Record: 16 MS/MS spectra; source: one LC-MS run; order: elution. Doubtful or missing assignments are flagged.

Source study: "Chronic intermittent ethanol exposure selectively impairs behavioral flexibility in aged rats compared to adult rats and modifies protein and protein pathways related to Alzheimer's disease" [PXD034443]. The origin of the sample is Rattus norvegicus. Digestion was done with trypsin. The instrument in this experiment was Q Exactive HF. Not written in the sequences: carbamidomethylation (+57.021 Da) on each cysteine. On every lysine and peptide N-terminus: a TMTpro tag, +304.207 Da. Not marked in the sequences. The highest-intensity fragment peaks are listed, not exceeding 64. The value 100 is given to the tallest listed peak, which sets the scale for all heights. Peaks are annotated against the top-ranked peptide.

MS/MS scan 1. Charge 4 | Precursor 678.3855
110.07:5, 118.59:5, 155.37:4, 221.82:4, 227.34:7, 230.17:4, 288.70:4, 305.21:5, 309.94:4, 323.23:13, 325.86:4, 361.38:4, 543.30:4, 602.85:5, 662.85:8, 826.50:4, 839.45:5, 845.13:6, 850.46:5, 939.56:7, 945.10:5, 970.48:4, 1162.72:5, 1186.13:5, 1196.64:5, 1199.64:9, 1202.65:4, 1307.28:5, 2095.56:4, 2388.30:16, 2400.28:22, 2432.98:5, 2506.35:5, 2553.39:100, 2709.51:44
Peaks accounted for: none made
Match: unassigned

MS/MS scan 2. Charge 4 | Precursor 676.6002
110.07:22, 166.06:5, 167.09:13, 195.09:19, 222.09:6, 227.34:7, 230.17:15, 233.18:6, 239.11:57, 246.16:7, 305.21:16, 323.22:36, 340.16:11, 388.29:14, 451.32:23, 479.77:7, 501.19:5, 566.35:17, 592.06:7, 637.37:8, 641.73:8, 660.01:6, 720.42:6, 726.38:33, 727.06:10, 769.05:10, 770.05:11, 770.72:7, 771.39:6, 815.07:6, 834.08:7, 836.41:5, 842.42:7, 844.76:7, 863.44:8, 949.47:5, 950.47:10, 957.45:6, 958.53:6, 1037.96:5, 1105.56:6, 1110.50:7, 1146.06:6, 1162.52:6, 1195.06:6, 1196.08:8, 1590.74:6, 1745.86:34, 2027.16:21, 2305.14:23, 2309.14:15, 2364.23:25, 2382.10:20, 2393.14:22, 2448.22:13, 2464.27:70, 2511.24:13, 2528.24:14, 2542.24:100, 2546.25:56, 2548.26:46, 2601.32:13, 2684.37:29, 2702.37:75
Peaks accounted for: y1 451.32, y2 566.35, y3 726.38, y4 863.44, y5 950.47, y6 1110.50, b12^3 660.01, imm. H 110.07, cleaved tag 305.21
Match: THTGEKPYACSHCDK
Estimated confidence: probable
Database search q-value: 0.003
Source protein: Transcriptional repressor CTCF (Ctcf, Q9R1D1)
Organism: Rattus norvegicus

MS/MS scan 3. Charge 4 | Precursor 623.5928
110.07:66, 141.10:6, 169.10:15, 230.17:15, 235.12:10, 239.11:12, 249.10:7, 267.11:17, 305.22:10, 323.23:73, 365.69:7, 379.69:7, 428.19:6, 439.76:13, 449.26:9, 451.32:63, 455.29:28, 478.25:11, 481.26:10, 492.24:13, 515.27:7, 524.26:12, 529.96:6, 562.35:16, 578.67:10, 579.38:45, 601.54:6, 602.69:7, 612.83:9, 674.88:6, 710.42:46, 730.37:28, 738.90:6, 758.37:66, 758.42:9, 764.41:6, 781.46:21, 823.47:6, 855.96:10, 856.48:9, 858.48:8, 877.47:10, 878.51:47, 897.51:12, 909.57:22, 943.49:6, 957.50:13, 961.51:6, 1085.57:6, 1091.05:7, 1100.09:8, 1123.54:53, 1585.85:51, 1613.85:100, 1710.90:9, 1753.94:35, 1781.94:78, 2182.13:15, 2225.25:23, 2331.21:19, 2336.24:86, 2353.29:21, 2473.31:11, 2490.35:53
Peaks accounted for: y1 451.32, y2 579.38, y3 710.42, y4 781.46, y5 878.51, y5^2 439.76, b12 1613.85, b13 1710.90, b13^2 855.96, b14 1781.94, y2-17 562.35, a12 1585.85, a14 1753.94, PAMQ internal 428.19, imm. H 110.07, cleaved tag 305.22
Match: HETRPHPQASPAPAMQK
Estimated confidence: probable
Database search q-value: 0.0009
Source protein: Protein bassoon (Bsn, O88778)
Organism: Rattus norvegicus

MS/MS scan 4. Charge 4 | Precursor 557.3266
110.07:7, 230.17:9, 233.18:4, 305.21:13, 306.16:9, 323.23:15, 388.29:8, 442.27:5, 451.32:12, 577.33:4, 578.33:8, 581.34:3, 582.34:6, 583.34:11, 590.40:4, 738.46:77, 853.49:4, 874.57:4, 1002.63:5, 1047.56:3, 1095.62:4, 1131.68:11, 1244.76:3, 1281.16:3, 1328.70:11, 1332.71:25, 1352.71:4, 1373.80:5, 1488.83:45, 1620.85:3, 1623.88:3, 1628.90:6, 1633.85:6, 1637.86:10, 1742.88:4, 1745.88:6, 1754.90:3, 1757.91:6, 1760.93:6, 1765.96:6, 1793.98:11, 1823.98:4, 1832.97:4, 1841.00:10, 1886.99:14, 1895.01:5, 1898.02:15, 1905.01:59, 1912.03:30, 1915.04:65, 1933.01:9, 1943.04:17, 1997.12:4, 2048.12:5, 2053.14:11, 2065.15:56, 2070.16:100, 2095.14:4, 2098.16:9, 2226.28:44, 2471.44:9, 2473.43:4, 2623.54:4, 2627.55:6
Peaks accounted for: y1 451.32, y3 738.46, y4 853.49, y6 1095.62, y8 1352.71, b1 442.27, b2 874.57, b3 1002.63, b4 1131.68, b5 1244.76, b6 1373.80, b7 1488.83, y2-17 590.40, p 2226.28, imm. H 110.07, cleaved tag 305.21
Match: HKQELEDMRK
Estimated confidence: confident
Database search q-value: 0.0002

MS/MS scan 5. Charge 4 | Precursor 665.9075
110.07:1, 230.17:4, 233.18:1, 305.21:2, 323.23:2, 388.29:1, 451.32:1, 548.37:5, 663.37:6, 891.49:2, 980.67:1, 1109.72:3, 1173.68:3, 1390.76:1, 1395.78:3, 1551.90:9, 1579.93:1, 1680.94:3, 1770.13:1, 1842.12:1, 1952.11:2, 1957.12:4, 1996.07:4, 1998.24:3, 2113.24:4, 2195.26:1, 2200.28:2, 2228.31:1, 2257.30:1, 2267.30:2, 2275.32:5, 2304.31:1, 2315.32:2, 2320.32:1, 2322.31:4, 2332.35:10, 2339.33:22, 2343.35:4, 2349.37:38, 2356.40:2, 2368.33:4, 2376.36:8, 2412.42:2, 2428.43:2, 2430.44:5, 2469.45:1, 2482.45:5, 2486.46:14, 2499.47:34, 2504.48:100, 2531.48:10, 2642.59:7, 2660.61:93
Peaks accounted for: y1 451.32, y2 548.37, y3 980.67, y4 1109.72, y7 1770.13, y9 1998.24, b3 663.37, b5 891.49, b8 1551.90, b9 1680.94, b10 2113.24, p 2660.61, cleaved tag 305.21
Match: RSDVELKDEKPK
Estimated confidence: probable
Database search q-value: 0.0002
Source protein: UPF3B, regulator of nonsense mediated mRNA decay (Upf3b, A0A0U1RRP3)
Organism: Rattus norvegicus

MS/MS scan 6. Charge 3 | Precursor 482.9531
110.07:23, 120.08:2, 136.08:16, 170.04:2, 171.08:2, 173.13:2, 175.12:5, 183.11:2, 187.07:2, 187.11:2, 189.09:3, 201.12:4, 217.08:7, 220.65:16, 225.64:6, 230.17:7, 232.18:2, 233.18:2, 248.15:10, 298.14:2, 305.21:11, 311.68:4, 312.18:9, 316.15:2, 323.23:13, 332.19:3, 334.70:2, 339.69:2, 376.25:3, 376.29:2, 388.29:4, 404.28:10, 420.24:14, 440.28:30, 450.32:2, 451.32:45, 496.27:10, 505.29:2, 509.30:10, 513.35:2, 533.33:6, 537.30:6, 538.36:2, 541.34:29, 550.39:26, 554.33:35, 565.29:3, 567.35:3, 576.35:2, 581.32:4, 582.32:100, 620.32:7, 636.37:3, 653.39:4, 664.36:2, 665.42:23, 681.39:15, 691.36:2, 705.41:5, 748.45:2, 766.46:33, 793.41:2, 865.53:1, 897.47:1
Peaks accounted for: y1 451.32, y2 550.39, y3 665.42, y4 766.46, y5 865.53, b2 582.32, b3 681.39, b5 897.47, y4-18 748.45, b2-17 565.29, b3-17 664.36, a2 554.33, a3 653.39, VT-28 internal 173.13, VT-18 internal 183.11, TD-28 internal 189.09, VT internal 201.12, TD internal 217.08, VTD-18 internal 298.14, VTD internal 316.15, imm. Y 136.08, cleaved tag 305.21
Match: NYVTDVK
Estimated confidence: confident
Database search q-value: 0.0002
Source protein: Teneurin-2 (Tenm2, Q9R1K2)
Organism: Rattus norvegicus

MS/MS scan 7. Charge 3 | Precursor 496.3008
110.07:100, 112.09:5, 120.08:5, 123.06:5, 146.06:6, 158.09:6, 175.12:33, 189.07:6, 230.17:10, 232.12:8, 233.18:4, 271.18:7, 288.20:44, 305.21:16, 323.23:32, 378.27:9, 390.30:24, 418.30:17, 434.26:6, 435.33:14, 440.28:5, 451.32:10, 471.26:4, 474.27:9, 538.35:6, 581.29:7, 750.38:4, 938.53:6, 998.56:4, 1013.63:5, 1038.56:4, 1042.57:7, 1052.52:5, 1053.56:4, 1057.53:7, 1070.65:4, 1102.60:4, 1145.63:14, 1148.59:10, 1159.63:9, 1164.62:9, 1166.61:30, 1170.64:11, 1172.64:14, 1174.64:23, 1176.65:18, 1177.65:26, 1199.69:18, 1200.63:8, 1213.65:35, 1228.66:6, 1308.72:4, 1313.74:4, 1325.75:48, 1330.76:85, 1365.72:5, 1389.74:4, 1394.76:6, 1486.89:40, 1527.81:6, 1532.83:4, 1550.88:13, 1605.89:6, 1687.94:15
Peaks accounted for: y1 175.12, y2 288.20, y4 474.27, y6 750.38, b3 1013.63, b4 1070.65, b5 1199.69, y1-17 158.09, y2-17 271.18, p 1486.89, imm. R-17 112.09, imm. F 120.08, cleaved tag 305.21
Match: KFEGELR
Estimated confidence: probable
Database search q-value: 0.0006
Source protein: Spectrin repeat containing nuclear envelope protein 1 (Syne1, A0ABK0LEP2)
Organism: Rattus norvegicus

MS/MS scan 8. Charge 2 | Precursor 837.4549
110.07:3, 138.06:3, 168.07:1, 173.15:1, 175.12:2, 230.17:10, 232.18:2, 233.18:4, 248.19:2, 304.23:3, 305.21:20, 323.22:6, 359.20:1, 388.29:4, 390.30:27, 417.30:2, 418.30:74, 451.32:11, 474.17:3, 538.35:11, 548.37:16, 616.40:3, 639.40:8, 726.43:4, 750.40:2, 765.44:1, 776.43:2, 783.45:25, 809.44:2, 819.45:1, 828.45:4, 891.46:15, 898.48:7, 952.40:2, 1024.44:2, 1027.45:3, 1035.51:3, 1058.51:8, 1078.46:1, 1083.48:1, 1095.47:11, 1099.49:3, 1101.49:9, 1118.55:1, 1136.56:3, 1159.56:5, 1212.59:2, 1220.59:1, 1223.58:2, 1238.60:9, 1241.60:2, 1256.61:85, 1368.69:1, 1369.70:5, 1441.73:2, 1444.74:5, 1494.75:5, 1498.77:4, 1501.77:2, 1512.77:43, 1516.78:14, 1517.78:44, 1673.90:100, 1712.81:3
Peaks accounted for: y1 451.32, y2 538.35, y3 639.40, y4 726.43, y5 783.45, y6 898.48, y7 1058.51, y8 1159.56, y9 1256.61, b1 418.30, b3 616.40, b4 776.43, b5 891.46, b7 1035.51, b8 1136.56, b9 1223.58, y5-18 765.44, y9-18 1238.60, b8-18 1118.55, a1 390.30, p-18^2 828.45, p 1673.90, PTCD internal 474.17, cleaved tag 305.21
Match: LPTCDGSTSK
Estimated confidence: confident
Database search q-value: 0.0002

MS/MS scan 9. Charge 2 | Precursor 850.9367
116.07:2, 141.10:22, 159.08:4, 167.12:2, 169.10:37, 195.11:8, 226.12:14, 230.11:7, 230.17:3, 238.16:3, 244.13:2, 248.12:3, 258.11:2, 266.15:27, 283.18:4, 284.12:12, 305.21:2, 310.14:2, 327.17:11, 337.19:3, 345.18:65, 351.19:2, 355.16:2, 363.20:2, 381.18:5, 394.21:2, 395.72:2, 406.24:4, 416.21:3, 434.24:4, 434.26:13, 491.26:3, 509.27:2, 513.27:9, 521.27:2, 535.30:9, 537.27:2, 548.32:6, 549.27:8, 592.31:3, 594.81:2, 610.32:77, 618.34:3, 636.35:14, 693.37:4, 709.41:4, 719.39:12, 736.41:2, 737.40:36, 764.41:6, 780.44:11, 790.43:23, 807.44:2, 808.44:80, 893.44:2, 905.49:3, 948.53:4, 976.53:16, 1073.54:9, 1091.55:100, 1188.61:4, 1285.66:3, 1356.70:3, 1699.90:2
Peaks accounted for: y3 248.12, y4 345.18, y5 416.21, y6 513.27, y7 610.32, y10 893.44, b1 434.26, b2 535.30, b3 636.35, b4 737.40, b5 808.44, b6 905.49, b7 976.53, b8 1091.55, b9 1188.61, b10 1285.66, b11 1356.70, y2-18 159.08, y3-18 230.11, y4-18 327.17, y7-18 592.31, b3-18 618.34, b4-18 719.39, b5-18 790.43, b8-18 1073.54, a4 709.41, a5 780.44, a7 948.53, AP-28 internal 141.10, PP-28 internal 167.12, AP internal 169.10, PP internal 195.11, PAG internal 226.12, PPA internal 266.15, PAD internal 284.12, DPP internal 310.14, PAPA internal 337.19, APAD internal 355.16, PPAP internal 363.20, PADP internal 381.18, PAPAG internal 394.21, PPAPA internal 434.24, PPAPAG internal 491.26, PADPPA internal 549.27, cleaved tag 305.21
Match: ETTTAPADPPAPAGT
Estimated confidence: confident
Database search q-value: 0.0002
Source protein: ATP-dependent Clp protease proteolytic subunit (Clpp, A6KQT9)
Organism: Rattus norvegicus

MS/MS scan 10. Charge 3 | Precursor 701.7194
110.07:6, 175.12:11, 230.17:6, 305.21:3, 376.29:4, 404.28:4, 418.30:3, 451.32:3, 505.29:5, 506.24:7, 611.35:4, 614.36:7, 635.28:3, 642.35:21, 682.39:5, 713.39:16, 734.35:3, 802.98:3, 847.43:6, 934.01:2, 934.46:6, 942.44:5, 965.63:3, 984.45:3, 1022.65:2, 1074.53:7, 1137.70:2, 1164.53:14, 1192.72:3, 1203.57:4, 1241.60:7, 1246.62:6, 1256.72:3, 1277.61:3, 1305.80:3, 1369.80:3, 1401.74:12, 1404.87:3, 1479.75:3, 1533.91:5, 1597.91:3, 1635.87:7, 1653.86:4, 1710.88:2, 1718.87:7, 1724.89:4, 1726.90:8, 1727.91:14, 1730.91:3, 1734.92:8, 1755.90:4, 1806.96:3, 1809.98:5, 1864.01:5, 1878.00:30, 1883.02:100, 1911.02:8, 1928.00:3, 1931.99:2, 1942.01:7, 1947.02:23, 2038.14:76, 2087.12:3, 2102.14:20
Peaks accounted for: y1 175.12, y4 506.24, y5 635.28, y6 734.35, y7 847.43, y8 934.46, b1 404.28, b3 965.63, b4 1022.65, b6 1256.72, b7 1369.80, b9 1597.91, y10-64 1074.53, y11-64 1203.57, y12-64 1635.87, b6-64 1192.72, b7-64 1305.80, b8-64 1404.87, b9-64 1533.91, b12-18 1911.02, a1 376.29, cleaved tag 305.21
Match: VKEGM[+15.9949]SIVEAMER
Estimated confidence: probable
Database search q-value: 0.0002

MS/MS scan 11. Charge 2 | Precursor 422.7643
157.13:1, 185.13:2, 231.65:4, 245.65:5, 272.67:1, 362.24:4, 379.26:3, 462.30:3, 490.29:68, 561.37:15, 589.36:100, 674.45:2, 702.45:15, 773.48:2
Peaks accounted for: none made
Match: no confident match

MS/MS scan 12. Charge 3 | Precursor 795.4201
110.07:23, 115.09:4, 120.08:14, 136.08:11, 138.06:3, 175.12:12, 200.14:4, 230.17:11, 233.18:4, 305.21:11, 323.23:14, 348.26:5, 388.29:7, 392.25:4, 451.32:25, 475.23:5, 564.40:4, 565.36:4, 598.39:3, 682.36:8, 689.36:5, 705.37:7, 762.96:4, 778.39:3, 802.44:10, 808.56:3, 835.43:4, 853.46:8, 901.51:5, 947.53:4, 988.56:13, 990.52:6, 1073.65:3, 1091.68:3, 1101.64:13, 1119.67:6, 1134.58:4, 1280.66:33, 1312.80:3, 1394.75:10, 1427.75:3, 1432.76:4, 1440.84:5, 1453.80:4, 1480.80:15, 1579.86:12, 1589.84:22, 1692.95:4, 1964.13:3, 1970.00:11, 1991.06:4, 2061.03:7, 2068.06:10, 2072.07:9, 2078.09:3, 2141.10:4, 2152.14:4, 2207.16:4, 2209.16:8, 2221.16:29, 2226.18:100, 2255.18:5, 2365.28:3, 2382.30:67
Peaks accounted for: y1 175.12, y7 853.46, y8 990.52, b4 835.43, b7 1134.58, b3-18 689.36, imm. H 110.07, imm. F 120.08, cleaved tag 305.21
Match: ECLQALDFLHSNQVIHR
Estimated confidence: probable
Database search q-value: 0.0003
Source protein: Serine/threonine-protein kinase PAK 3 (Pak3, Q62829)
Organism: Rattus norvegicus

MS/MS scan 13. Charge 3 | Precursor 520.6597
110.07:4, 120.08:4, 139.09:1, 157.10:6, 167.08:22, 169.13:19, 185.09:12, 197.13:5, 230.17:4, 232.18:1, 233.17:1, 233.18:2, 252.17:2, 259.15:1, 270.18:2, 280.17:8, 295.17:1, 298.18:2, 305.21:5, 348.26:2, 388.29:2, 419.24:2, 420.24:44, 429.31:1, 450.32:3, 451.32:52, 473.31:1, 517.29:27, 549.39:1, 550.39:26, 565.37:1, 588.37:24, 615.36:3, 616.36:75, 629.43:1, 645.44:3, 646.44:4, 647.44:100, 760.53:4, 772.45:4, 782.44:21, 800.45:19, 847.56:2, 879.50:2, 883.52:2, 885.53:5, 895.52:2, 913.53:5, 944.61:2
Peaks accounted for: y1 451.32, y2 550.39, y3 647.44, y4 760.53, y5 847.56, y6 944.61, b1 420.24, b2 517.29, b3 616.36, b5 800.45, b6 913.53, y3-18 629.43, b5-18 782.44, b6-18 895.52, a3 588.37, a5 772.45, a6 885.53, PS-28 internal 157.10, PS-18 internal 167.08, PV-28 internal 169.13, PS internal 185.09, PV internal 197.13, PSL-18 internal 280.17, PSL internal 298.18, cleaved tag 305.21
Match: DPVPSLPVK
Estimated confidence: confident
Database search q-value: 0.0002

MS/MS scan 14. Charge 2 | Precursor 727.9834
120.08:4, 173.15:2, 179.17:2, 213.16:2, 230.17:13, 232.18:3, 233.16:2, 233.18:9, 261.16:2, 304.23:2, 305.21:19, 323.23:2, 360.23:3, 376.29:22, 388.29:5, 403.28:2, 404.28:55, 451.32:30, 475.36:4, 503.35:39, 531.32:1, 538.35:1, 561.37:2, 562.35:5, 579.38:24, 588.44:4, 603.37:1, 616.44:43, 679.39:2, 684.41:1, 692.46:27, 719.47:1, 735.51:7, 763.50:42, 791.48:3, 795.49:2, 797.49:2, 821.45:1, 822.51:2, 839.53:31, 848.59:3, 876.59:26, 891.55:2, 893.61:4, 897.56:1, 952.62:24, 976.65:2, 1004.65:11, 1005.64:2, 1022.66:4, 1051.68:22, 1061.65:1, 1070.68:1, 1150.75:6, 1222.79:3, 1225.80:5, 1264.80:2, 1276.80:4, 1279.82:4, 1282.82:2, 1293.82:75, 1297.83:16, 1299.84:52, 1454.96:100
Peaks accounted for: y1 451.32, y2 579.38, y3 692.46, y4 839.53, y5 952.62, y6 1051.68, b1 404.28, b2 503.35, b3 616.44, b4 763.50, b5 876.59, b6 1004.65, y2-18 561.37, y2-17 562.35, y4-17 822.51, a1 376.29, a2 475.36, a3 588.44, a4 735.51, a5 848.59, a6 976.65, p-17^2 719.47, p 1454.96, VL internal 213.16, LF-28 internal 233.16, LF internal 261.16, VLF internal 360.23, imm. F 120.08, cleaved tag 305.21
Match: VVLFLQK
Estimated confidence: confident
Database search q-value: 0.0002
Source protein: Unconventional myosin-Id (Myo1d, Q63357)
Organism: Rattus norvegicus

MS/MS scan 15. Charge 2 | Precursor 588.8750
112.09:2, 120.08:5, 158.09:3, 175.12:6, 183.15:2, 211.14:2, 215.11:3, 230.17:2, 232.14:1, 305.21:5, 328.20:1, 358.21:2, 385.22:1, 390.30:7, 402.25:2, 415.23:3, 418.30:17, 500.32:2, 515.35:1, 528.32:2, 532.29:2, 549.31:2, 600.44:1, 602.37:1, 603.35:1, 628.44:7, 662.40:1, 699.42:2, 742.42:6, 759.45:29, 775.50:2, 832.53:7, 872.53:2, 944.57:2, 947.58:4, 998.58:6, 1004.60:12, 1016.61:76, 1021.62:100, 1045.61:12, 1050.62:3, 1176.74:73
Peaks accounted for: y1 175.12, y2 232.14, y4 402.25, y5 549.31, y6 662.40, y7 759.45, b1 418.30, b2 515.35, b3 628.44, b4 775.50, b5 832.53, y1-17 158.09, y2-17 215.11, y3-17 328.20, y4-17 385.22, y5-17 532.29, y7-17 742.42, a1 390.30, a3 600.44, p 1176.74, PLF internal 358.21, PLFG internal 415.23, PLFGL internal 528.32, imm. R-17 112.09, imm. F 120.08, cleaved tag 305.21
Match: LPLFGLGR
Estimated confidence: confident
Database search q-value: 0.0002
Source protein: SplA/ryanodine receptor domain and SOCS box containing 3 (Mrps34, D4ABM5)
Organism: Rattus norvegicus

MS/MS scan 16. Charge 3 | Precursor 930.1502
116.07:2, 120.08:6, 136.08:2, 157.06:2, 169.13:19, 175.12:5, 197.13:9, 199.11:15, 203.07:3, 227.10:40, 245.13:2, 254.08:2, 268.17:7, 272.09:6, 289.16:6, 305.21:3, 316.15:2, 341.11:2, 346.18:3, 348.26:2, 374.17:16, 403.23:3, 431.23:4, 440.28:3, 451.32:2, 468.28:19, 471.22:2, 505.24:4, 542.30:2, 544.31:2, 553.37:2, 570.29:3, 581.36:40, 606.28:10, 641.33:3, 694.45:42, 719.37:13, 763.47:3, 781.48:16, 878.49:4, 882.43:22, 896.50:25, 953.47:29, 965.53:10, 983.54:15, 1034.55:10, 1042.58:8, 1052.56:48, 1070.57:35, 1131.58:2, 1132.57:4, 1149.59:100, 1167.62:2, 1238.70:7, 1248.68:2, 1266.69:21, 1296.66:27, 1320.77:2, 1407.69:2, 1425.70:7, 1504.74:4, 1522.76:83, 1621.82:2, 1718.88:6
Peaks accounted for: y1 175.12, y2 289.16, y4 505.24, y5 606.28, y6 719.37, y7 882.43, y8 953.47, y10 1149.59, y11 1296.66, y12 1425.70, y13 1522.76, y14 1621.82, y15 1718.88, b1 468.28, b2 581.36, b3 694.45, b4 781.48, b5 896.50, b6 983.54, b7 1070.57, b8 1167.62, b9 1266.69, y10-18 1131.58, y10-17 1132.57, y12-18 1407.69, y13-18 1504.74, b4-18 763.47, b5-18 878.49, b6-18 965.53, b9-18 1248.68, a1 440.28, a2 553.37, a7 1042.58, a9 1238.70, PV-28 internal 169.13, PV internal 197.13, PE-28 internal 199.11, SD internal 203.07, PE internal 227.10, FP internal 245.13, PVA internal 268.17, LSD internal 316.15, PEF internal 374.17, PVAY internal 431.23, PEFP internal 471.22, PVAYL internal 544.31, PVPEF internal 570.29, PEFPVA internal 641.33, imm. F 120.08, imm. Y 136.08, cleaved tag 305.21
Match: YILSDSSPVPEFPVAYLTSENR
Estimated confidence: confident
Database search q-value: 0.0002
Source protein: Carnitine O-palmitoyltransferase 2, mitochondrial (Cpt2, P18886)
Organism: Rattus norvegicus